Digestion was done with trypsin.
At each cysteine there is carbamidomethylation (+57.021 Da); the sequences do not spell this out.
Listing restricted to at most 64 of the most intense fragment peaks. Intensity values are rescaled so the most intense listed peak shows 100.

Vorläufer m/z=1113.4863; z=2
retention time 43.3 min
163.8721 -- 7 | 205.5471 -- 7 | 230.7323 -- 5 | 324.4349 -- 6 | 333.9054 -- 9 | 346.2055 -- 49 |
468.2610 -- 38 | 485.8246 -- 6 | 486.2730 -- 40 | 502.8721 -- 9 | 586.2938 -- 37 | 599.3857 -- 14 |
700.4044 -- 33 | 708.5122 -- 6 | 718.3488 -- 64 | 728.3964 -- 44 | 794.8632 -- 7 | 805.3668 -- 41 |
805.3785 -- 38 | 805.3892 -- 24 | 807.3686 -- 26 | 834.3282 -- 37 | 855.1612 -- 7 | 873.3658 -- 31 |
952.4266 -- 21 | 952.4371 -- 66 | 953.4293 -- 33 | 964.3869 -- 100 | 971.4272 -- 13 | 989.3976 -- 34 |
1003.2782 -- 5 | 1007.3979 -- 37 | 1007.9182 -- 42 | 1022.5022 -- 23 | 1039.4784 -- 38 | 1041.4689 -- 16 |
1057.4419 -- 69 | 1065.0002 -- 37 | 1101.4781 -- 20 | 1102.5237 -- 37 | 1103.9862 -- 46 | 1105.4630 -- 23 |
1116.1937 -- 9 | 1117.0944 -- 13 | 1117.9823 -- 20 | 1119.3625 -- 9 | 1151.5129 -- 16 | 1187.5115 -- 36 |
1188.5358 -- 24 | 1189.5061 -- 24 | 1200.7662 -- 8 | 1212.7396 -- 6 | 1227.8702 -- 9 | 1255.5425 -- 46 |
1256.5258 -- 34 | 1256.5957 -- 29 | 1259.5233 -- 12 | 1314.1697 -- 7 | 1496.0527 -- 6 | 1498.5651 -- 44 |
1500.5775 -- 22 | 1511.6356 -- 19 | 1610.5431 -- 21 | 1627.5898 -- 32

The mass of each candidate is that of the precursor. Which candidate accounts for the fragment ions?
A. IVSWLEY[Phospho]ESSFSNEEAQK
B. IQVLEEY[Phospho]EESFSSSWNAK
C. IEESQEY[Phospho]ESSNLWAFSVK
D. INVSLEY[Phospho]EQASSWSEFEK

A, peptide IVSWLEY[Phospho]ESSFSNEEAQK.

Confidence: secure, 99%
Labelled peaks: [(346.2055, "y3"), (468.2610, "b4-H2O"), (486.2730, "b4"), (586.2938, "y5-H2O"), (700.4044, "a6"), (718.3488, "y6"), (728.3964, "b6"), (805.3668, "y7"), (952.4371, "y8"), (953.4293, "b7-H2O"), (971.4272, "b7"), (1007.3979, "y16 2+"), (1039.4784, "y9"), (1187.5115, "b9"), (1255.5425, "y11"), (1256.5258, "b10-H2O"), (1498.5651, "y12"), (1627.5898, "y13")]